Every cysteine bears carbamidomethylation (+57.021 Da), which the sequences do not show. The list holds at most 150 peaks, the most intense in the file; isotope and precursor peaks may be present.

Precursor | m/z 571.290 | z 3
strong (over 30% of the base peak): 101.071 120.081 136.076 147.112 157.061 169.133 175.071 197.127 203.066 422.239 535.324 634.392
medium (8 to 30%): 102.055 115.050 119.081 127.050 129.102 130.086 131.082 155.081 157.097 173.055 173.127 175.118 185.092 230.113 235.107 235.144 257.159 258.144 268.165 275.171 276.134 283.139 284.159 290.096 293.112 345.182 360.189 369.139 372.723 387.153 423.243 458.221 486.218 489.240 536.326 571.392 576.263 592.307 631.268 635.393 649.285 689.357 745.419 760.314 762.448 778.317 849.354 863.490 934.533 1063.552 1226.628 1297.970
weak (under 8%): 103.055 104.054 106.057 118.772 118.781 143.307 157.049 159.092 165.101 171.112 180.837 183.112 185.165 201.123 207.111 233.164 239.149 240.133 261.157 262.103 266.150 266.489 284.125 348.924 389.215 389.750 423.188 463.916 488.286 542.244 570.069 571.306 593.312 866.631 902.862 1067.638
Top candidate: SDSPVYEATQVLFQK [0.99]
Chemical formula: C77H118N18O26; Theoretical neutral mass: 1710.8465 Da; Share of listed intensity explained: 72%; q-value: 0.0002; Stretches of unproven order: S1-D2
Fragment annotation: immonium Q = 101.07; immonium E = 102.06; immonium F = 120.08; y1-H2O = 129.10; y1-NH3 = 130.09; immonium Y = 136.08; y1 = 147.11; internal SP-CO = 157.10; internal PV-CO = 169.13; a2 = 175.07; internal SP = 185.09; internal PV = 197.13; b2 = 203.07; internal TQ = 230.11; internal LF-CO = 233.16; y2-H2O = 257.16; y2-NH3 = 258.14; internal LF = 261.16; a3 = 262.10; internal SPV-H2O = 266.15; y4++ = 268.17; y2 = 275.17; internal FQ = 276.13; internal SPV = 284.16; b3 = 290.10; internal YE = 293.11; internal PVY = 360.19; b4-H2O = 369.14; b4 = 387.15; internal LFQ = 389.22; y3 = 422.24; y3 isotope = 423.24; a5 = 458.22; b5 = 486.22; internal QVLF = 488.29; y4 = 535.32; y4 isotope = 536.33; b6-H2O = 631.27; y5 = 634.39; y5 isotope = 635.39; b6 = 649.29; y6-NH3 = 745.42; b7-H2O = 760.31; y6 = 762.45; b7 = 778.32; b8 = 849.35; y7 = 863.49; y8 = 934.53; y10 = 1226.63

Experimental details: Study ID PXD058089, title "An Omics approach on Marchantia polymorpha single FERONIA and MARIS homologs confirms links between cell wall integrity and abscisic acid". Sample from Marchantia polymorpha. Proteolysis was carried out with trypsin. Spectra were acquired by HCD fragmentation; the instrument was Q Exactive Plus.